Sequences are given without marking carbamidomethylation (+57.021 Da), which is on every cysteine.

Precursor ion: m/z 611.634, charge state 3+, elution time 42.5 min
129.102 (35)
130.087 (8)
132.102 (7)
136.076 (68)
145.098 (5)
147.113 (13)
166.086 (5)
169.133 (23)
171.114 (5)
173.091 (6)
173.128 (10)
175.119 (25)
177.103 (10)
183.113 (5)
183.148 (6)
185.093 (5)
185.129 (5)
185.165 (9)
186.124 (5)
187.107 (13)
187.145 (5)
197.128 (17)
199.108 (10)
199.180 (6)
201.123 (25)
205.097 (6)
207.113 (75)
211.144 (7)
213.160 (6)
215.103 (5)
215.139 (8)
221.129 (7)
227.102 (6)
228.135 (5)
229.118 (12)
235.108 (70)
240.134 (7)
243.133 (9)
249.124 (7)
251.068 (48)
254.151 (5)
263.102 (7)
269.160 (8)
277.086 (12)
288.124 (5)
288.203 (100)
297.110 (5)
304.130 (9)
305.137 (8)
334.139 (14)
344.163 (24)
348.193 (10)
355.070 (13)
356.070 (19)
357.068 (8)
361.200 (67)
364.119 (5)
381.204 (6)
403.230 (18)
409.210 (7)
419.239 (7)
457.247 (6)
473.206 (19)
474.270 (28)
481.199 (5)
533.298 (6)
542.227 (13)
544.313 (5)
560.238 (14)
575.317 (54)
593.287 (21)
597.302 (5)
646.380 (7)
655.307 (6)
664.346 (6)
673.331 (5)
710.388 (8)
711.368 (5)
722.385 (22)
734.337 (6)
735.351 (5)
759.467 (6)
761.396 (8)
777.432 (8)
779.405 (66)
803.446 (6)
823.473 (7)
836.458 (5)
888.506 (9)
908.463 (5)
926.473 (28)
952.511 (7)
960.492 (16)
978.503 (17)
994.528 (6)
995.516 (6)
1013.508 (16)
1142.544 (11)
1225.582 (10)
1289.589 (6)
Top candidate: AYLPVM(+15.99)ESFGFTADLR 0.99
Formula: C84H125N19O25S
Calculated mass: 1831.8815 Da
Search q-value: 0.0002
Measured neutral mass: 1831.880 Da
Order taken from the database: A1-Y2, P4-V5
Annotated peaks: y2 at 288.203, a2 at 207.113, b2 at 235.108, imm(Y) at 136.076, y7 at 779.405, y5 at 575.317, y4 at 474.270, y8 at 926.473, internal DL-CO at 201.123, y1 at 175.119, internal PVM(+15.99) at 344.163, internal PV-CO at 169.133, y6 at 722.385, internal PVM(+15.99)E at 473.206, y3 at 403.230, internal PV at 197.128, y9 at 1013.508, internal PVM(+15.99)ES at 560.238, internal DL at 229.118, internal M(+15.99)E at 277.086, y10 at 1142.544, b3 at 348.193, internal FG-CO at 177.103, y11-CH4SO at 1225.582, y7-H2O at 761.396, internal LP at 211.144, internal FT-CO at 221.129, internal FT at 249.124, y7-H2O++ at 381.204, y4-NH3 at 457.247, internal FG at 205.097, internal LP-CO at 183.148, y11 at 1289.589, internal TA at 173.091, internal TA-CO at 145.098, y8-H2O at 908.463, b6-H2O at 673.331, internal M(+15.99)ES at 364.119, b5 at 544.313

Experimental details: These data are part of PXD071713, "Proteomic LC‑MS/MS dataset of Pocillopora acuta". The biological material was derived from Pocillopora acuta. Sample details: material: whole larvae (pool of 10); time: planula larva. Proteins were digested with trypsin. Tandem mass spectra were obtained on Q Exactive HF by means of HCD fragmentation.